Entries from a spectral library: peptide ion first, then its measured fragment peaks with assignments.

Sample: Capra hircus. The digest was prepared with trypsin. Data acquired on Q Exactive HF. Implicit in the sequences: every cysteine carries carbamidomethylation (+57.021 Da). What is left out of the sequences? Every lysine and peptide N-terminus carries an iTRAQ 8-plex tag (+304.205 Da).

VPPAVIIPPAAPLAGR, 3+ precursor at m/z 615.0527
110.07 / 7,
136.08 / 11,
141.10 / 8 "PA-CO internal",
145.10 / 9,
147.11 / 8,
149.46 / 6,
169.10 / 20 "PA internal",
171.51 / 6,
175.12 / 21 "y1",
195.11 / 10 "PP internal",
197.13 / 7,
201.18 / 11,
219.19 / 7,
227.42 / 12,
266.15 / 20 "PPA internal",
305.21 / 17,
330.39 / 7,
337.18 / 11,
365.22 / 37 "PPAV internal",
376.28 / 7 "a1",
376.73 / 12 "y8²⁺",
404.28 / 100 "b1",
418.29 / 9,
425.25 / 20 "y9²⁺",
427.93 / 7,
450.31 / 10,
452.31 / 6,
478.30 / 20 "PPAVI internal",
513.32 / 22 "y5",
584.35 / 11 "y6",
655.39 / 15 "y7",
669.42 / 31 "b4",
752.45 / 29 "y8",
759.66 / 7,
768.49 / 18 "b5",
831.48 / 8,
832.46 / 7,
849.50 / 72 "y9",
867.46 / 7,
978.03 / 7,
1169.76 / 7
Certainty: secure, 99%

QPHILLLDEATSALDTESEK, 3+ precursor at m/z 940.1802
110.07 / 15 "H immonium",
141.09 / 17,
145.10 / 18,
147.11 / 26,
149.12 / 11,
159.10 / 11,
171.08 / 11,
201.18 / 28,
203.18 / 17,
205.19 / 17,
207.12 / 12 "PH-CO internal",
219.19 / 25,
221.19 / 16,
223.20 / 13,
227.10 / 17,
227.42 / 59,
229.12 / 9 "LD internal",
235.12 / 14 "PH internal",
259.09 / 11,
284.08 / 9,
305.21 / 21,
320.20 / 35,
324.16 / 12,
334.19 / 100 "b3²⁺",
341.14 / 12,
376.74 / 11,
390.74 / 79 "b4²⁺",
405.27 / 13 "a1",
425.21 / 10,
433.27 / 83 "b1",
434.26 / 13,
447.28 / 88 "b5²⁺",
451.32 / 30 "y1",
503.82 / 40 "b6²⁺",
504.32 / 11,
617.88 / 36 "b8²⁺",
618.86 / 12,
667.38 / 42 "b3",
682.40 / 29 "b9²⁺",
718.41 / 12,
724.37 / 9,
751.39 / 33,
780.47 / 19 "b4",
897.47 / 16 "y5",
1006.64 / 14 "b6",
1012.51 / 18 "y6",
1753.74 / 11,
2886.67 / 13
Certainty: secure, 98%